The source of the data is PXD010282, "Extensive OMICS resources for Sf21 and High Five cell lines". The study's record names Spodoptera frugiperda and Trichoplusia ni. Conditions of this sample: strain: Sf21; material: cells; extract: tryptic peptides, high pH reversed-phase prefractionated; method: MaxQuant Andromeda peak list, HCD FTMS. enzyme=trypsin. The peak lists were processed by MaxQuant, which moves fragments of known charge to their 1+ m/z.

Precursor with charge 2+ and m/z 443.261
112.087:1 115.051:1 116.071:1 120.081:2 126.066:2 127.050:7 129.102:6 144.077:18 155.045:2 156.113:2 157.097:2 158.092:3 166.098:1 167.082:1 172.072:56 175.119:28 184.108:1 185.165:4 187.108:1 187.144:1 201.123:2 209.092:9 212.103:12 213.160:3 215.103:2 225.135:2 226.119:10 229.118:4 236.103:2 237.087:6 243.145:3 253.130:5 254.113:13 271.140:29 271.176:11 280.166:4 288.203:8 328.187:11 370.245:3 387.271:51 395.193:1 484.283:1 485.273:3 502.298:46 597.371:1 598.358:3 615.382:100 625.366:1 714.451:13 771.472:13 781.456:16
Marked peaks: [(175.119, "y1 +R"), (288.203, "y2 +I"), (387.271, "y3 +V"), (502.298, "y4 +D"), (615.382, "y5 +L"), (714.451, "y6 +V"), (771.472, "y7 +G"), (172.072, "b2 +NG"), (271.140, "b3 +V"), (158.092, "y1-17"), (271.176, "y2-17"), (370.245, "y3-17"), (484.283, "y4-18"), (485.273, "y4-17"), (597.371, "y5-18"), (598.358, "y5-17"), (155.045, "b2-17"), (253.130, "b3-18"), (254.113, "b3-17"), (144.077, "a2"), (243.145, "a3"), (129.102, "int. GV-28"), (157.097, "int. GV"), (185.165, "int. VL-28"), (187.108, "int. DV-28"), (201.123, "int. LD-28"), (213.160, "int. VL"), (215.103, "int. DV"), (229.118, "int. LD"), (328.187, "int. VLD"), (112.087, "imm(R-17)")]
Potential peptides: {"NGVLDVIR": "99%"}
Backbone bonds with an ion: 7 of 7
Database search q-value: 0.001
Observed mass: 884.507 Da